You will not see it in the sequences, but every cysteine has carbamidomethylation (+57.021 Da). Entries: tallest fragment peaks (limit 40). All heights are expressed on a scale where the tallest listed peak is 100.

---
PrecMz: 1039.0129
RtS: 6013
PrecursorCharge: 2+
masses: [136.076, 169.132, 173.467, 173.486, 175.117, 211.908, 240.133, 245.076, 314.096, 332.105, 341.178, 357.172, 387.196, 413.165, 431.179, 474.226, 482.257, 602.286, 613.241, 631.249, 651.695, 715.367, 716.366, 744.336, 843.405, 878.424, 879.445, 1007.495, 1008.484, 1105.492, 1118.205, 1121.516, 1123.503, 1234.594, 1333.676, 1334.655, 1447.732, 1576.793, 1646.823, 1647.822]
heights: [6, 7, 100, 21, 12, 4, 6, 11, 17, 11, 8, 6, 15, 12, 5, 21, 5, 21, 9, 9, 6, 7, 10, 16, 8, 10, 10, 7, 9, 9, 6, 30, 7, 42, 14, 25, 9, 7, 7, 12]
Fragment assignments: 175.117 [y1] | 387.196 [y3] | 474.226 [y4] | 602.286 [y6] | 715.367 [y7] | 878.424 [y8] | 1121.516 [y10] | 1234.594 [y11] | 1333.676 [y12] | 1646.823 [y15] | 245.076 [b2] | 332.105 [b3] | 431.179 [b4] | 631.249 [b6] | 744.336 [b7] | 843.405 [b8] | 314.096 [b3-H2O] | 413.165 [b4-H2O] | 613.241 [b6-H2O] | 357.172 [internal LNE] | 136.076 [Y immonium] | 1647.822 [y15+i]
Possible identities:
1. DESVAELVLNEYLGASPDR [high]
Mods: none
Chemical formula: C89H141N23O34
Precursor error: +4.9 ppm
Bond coverage: 13 of 18
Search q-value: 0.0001
Neutral mass: 2076.011 Da
Residues the ladder does not order: D1-E2, A5-E6, N10-E11, G14-A15, P17-D18

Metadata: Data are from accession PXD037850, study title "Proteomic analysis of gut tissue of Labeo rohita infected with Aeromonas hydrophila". Source organism: Labeo rohita. Conditions of this sample: material: intestine tissue; treatment: vehicle (PBS injection); time: 48 hours post infection. Peptides were produced with trypsin as the protease. Mass spectrometer: Orbitrap Fusion. Fragmentation method: HCD.